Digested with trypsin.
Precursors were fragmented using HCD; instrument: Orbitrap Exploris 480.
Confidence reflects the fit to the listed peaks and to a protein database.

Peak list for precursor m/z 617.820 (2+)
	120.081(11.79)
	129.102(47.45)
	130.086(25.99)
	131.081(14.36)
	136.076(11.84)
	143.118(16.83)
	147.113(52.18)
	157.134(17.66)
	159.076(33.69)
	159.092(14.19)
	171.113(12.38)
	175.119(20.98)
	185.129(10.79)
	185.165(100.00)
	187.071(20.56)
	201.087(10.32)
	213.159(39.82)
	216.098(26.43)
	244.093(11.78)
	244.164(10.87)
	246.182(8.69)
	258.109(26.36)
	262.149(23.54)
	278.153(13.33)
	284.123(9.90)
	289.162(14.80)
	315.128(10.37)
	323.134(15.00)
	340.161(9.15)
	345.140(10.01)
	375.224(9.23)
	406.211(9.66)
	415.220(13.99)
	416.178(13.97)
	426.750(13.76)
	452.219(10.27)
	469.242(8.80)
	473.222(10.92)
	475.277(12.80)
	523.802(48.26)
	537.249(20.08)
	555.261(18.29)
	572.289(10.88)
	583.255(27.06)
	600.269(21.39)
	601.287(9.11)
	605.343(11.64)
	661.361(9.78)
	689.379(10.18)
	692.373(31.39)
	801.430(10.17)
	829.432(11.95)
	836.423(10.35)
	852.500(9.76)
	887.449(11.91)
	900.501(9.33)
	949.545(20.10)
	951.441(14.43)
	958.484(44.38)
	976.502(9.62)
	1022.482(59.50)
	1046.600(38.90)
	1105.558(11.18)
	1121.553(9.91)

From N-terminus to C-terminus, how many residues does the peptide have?
11 residues.

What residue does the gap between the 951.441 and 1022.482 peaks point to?
gap=71.041; residue=alanine (A); residue mass=71.037

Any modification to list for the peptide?
Yes, it carries oxidation on M5.

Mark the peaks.
147.113 → y1 +K
375.224 → y3 +LD
689.379 → y6 +NSL
836.423 → y7 +M[Oxidation]
951.441 → y8 +D
1022.482 → y9 +A
1121.553 → y10 +V
213.159 → b2 +IV
129.102 → y1-18
130.086 → y1-17
887.449 → y8-64
958.484 → y9-64
185.165 → a2

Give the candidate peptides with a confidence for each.
1. IVADM[Oxidation]NSLLDK (0.99)

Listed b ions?
b2.

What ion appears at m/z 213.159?
The signal at m/z 213.159 is annotated b2: the first 2 residues (IV), charge 1+.

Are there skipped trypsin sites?
No missed cleavages.